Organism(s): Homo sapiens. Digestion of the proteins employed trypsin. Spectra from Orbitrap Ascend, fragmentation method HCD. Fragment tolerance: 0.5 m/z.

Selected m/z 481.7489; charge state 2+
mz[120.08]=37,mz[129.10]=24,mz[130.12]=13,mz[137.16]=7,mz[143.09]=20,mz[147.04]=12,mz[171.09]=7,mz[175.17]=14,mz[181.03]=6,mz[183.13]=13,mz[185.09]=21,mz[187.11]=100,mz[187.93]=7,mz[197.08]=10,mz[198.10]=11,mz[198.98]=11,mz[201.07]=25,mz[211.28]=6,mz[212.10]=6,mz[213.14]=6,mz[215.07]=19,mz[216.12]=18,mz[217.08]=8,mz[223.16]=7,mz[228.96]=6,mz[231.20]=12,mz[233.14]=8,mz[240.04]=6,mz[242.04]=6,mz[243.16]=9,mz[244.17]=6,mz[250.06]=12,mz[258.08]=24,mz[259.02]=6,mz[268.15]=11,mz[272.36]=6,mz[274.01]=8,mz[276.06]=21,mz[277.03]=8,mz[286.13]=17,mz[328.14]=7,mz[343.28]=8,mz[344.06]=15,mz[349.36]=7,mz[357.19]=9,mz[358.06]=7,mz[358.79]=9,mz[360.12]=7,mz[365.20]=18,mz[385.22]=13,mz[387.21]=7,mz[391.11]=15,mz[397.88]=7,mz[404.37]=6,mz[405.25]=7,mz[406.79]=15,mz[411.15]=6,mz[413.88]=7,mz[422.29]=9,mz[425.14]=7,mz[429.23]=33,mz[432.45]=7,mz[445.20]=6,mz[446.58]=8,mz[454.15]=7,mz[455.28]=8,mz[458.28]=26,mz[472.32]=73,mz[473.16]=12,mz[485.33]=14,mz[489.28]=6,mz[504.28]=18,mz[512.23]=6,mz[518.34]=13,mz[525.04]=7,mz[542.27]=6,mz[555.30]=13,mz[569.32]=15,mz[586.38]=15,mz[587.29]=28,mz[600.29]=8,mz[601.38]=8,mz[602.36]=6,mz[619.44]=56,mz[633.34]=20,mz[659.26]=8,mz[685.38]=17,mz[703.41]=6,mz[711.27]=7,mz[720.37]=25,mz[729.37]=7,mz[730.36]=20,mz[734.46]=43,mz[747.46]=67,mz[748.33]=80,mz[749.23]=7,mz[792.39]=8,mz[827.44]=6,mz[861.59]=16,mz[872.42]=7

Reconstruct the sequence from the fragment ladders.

The precursor ion at m/z 481.7489 carries charge 2+, so its neutral mass is 961.483 Da.

Reading from the C-terminal end, the y series starts at water plus a proton (19.018):
y(n) 185.09: +166.07 = an unresolved gap
y(n) 286.13: +101.04 = T
y(n) 385.22: +99.09 = V
y(n) 472.32: +87.10 = S
y(n) 619.44: +147.12 = F
y(n) 747.46: +128.02 = K/Q
y(n) 861.59: +114.13 = N
MH+ minus the last y ion: 100.90 = T

With a proton (1.007) as the starting point, the b ladder from the N-terminus reads:
b2 216.12: +215.11 = perhaps K/Q + S, or N + T (order unknown)
b3 344.06: +127.94 = K/Q

The steps fix TN(K/Q)FSVT[gap 166.07], where a mass stands for residues that they leave open.

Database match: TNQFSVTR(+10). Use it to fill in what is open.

166.07: R(+10), 166.109 by calculation
Its calculated mass is 961.486 Da, and the precursor gives 961.483.

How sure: almost certain, 99%
Fragment annotation:
ion	m/z
imm. F	120.08
y1	185.09
b2-H2O	198.10
b2	216.12
y2-H2O	268.15
y2	286.13
b3	344.06
y3	385.22
y4-NH3	455.28
y4	472.32
y4 13C	473.16
y5-H2O	601.38
y5	619.44
b6-H2O	659.26
y6-H2O	729.37
y6-NH3	730.36
y6	747.46
y7	861.59